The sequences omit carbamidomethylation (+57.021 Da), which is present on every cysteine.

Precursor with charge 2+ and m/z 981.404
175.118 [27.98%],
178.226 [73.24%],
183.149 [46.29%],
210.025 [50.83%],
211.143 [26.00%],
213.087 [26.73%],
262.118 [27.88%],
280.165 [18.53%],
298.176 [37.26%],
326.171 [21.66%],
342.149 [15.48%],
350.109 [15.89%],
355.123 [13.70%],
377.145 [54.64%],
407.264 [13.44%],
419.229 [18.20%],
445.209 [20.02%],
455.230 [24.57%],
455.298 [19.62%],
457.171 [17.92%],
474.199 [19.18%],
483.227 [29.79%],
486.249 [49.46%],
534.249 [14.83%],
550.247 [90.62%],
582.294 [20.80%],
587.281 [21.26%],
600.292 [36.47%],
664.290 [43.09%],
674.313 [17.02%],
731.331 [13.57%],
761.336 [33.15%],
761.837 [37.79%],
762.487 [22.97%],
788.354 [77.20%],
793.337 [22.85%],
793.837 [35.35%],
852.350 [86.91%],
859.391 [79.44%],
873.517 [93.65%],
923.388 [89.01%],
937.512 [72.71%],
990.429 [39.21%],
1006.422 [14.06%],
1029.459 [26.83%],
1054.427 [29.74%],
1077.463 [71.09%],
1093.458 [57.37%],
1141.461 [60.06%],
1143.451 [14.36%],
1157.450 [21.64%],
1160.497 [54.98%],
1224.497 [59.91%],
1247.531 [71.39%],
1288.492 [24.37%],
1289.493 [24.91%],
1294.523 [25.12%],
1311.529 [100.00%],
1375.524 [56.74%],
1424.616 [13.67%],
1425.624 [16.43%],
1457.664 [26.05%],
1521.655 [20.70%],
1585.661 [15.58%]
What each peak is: 175.118 y1, 262.118 b2, 280.165 int PLS-H2O, 298.176 int PLS, 326.171 int DPL, 377.145 b3, 445.209 int PLSM(+15.99), 457.171 b4-NH3, 474.199 b4, 486.249 y4-CH4SO, 550.247 y4, 587.281 b5, 600.292 y5-CH4SO, 664.290 y5, 674.313 b6, 731.331 y6-CH4SO, 761.336 y14-CH4SO^2+, 761.837 y14-CH4SO^2+ 13C, 788.354 y7-CH4SO, 793.337 y14^2+, 793.837 y14^2+ 13C, 852.350 y7, 859.391 y8-CH4SO, 923.388 y8, 990.429 y9-CH4SO, 1054.427 y9, 1077.463 y10-CH4SO, 1141.461 y10, 1224.497 y11-CH4SO, 1288.492 y11, 1289.493 y11 13C, 1311.529 y12-CH4SO, 1375.524 y12, 1424.616 y13-CH4SO, 1425.624 y13-CH4SO 13C, 1585.661 y14
Match: FNDPLSM(+15.99)SMAGMNPMM(+15.99)R (prob. 50%); or FNDPLSM(+15.99)SMAGMNPM(+15.99)MR (prob. 45%)
The fragments leave the site open.
Neutral mass: 1960.793 Da

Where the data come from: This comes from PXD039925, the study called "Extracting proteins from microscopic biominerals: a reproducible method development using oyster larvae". The biological material was derived from Magallana hongkongensis. Digest: trypsin. Note that the data were acquired on Orbitrap Fusion Lumos with HCD fragmentation.